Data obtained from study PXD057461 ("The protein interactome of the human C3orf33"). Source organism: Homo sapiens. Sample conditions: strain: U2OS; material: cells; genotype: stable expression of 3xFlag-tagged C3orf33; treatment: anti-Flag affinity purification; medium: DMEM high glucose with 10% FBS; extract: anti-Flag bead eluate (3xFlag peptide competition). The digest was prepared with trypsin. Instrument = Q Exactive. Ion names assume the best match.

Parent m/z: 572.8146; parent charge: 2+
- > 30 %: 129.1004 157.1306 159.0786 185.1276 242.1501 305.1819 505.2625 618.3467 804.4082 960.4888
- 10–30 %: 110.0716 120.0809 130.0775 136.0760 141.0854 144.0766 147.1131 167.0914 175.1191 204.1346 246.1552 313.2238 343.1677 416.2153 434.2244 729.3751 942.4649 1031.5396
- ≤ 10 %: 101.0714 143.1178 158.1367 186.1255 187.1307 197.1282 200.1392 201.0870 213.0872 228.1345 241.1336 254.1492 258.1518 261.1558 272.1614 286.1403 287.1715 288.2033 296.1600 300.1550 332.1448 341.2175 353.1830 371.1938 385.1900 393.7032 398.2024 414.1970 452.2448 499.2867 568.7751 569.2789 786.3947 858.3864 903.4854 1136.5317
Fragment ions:
mz,ion
147.1131,y1
204.1346,y2
305.1819,y3
434.2244,y4
505.2625,y5
618.3467,y6
804.4082,y7
903.4854,y8
452.2448,y8^2
1031.5396,y10
185.1276,b2
242.1501,b3
341.2175,b4
186.1255,y2-H2O
287.1715,y3-H2O
416.2153,y4-H2O
786.3947,y7-H2O
393.7032,y7-H2O^2
313.2238,a4
201.0870,int(AE)
228.1345,int(AGV)
272.1614,int(E(cam)L-CO)
286.1403,int(VE(cam))
300.1550,int(E(cam)L)
353.1830,int(E(cam)LA-H2O)
371.1938,int(E(cam)LA)
414.1970,int(AGVE(cam))
Leading candidate: LAGVE(cam)LAETGK (90%)
PTMs: carbamidomethylation on E5; Theoretical neutral mass: 1143.6136 Da; Mass error: +1.0 ppm; Matched intensity: 47%; Backbone bonds with an ion: 10 of 10; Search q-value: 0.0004; Organism: Homo sapiens; Order not fixed by the main ion series: none